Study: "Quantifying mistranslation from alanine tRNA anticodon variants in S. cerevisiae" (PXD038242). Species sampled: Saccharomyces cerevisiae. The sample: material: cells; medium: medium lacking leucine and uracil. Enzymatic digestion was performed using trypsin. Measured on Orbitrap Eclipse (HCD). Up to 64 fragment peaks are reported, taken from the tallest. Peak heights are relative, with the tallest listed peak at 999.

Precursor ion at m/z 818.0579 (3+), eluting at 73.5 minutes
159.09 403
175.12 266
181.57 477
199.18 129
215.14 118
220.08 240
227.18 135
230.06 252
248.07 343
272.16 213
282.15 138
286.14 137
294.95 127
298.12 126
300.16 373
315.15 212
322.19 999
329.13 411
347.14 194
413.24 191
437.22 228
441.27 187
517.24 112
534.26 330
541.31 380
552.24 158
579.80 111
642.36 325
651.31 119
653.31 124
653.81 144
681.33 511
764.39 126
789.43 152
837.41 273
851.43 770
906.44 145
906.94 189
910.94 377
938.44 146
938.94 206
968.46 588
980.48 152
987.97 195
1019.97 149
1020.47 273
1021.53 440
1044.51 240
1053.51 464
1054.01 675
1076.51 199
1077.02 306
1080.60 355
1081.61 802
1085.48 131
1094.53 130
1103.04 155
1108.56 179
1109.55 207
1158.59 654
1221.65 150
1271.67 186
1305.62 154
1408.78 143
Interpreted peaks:
175.12	y1 +R
322.19	y2 +F
437.22	y3 +D
552.24	y4 +D
651.31	y5 +V
764.39	y6 +L
851.43	y7 +S
1021.53	y8 +K[Acetyl]
1158.59	y9 +H
579.80	y9^2+
1271.67	y10 +I
837.41	y13^2+ +C[Carbamidomethyl]NQ
910.94	y14^2+ +F
968.46	y15^2+ +D
1053.51	y16^2+ +K[Acetyl]
1103.04	y17^2+ +V
248.07	b2 +C[Carbamidomethyl]S
347.14	b3 +V
517.24	b4 +K[Acetyl]
1094.53	y17-NH3^2+
230.06	b2-H2O
329.13	b3-H2O
220.08	a2
286.14	internal K[Acetyl]D
1054.01	y16^2+ isotope
Rank 1: C[Carbamidomethyl]SVK[Acetyl]DFC[Carbamidomethyl]NQIHK[Acetyl]SLVDDFR (strong)
Modified residues: carbamidomethylation on C1, acetylation on K4, carbamidomethylation on C7 and acetylation on K12
Formula: C105H162N30O34S2
Explained intensity: 48%
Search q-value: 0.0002
From protein: Ribosome-interacting GTPase 1 (RBG1, P39729)
Protein positions: 318-336
Species: Saccharomyces cerevisiae
Neutral mass: 2451.152 Da
Order not fixed by the main ion series: C1-S2, C7-Q9